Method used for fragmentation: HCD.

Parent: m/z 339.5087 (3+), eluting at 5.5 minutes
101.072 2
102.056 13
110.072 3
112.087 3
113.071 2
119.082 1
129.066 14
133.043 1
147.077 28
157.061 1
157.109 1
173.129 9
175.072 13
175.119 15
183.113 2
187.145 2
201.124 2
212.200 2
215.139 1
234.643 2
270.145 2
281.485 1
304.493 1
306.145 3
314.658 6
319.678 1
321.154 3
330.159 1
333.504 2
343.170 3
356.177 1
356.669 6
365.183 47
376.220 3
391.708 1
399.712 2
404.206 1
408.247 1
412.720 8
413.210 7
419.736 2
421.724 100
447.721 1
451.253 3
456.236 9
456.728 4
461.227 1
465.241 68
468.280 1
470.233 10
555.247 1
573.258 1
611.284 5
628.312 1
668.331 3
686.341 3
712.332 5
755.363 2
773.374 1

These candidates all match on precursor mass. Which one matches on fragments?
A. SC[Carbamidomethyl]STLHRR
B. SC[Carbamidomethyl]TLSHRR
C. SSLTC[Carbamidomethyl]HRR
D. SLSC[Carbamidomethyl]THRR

Answer: C
The number of matched b and y ions is 4 for A, 4 for B, 9 for C and 6 for D.

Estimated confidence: very high
Annotated peaks: 110.072 [immonium H]; 112.087 [immonium R-NH3]; 133.043 [immonium C(cam)]; 147.077 [a2]; 157.061 [b2-H2O]; 157.109 [y1-H2O]; 173.129 [int SL-CO]; 175.072 [b2]; 175.119 [y1]; 183.113 [int SL-H2O]; 187.145 [int LT-CO]; 201.124 [int SL]; 215.139 [int LT]; 234.643 [y3++]; 270.145 [b3-H2O]; 281.485 [y6+++]; 306.145 [y4-NH3++]; 314.658 [y4++]; 333.504 [precursor-H2O+++]; 356.177 [y5-H2O++]; 356.669 [y5-NH3++]; 365.183 [y5++]; 412.720 [y6-H2O++]; 413.210 [y6-NH3++]; 421.724 [y6++]; 451.253 [y3-NH3]; 456.236 [y7-H2O++]; 456.728 [y7-NH3++]; 465.241 [y7++]; 468.280 [y3]; 555.247 [int TC[Carbamidomethyl]HR]; 611.284 [y4-NH3]; 628.312 [y4]; 712.332 [y5-NH3]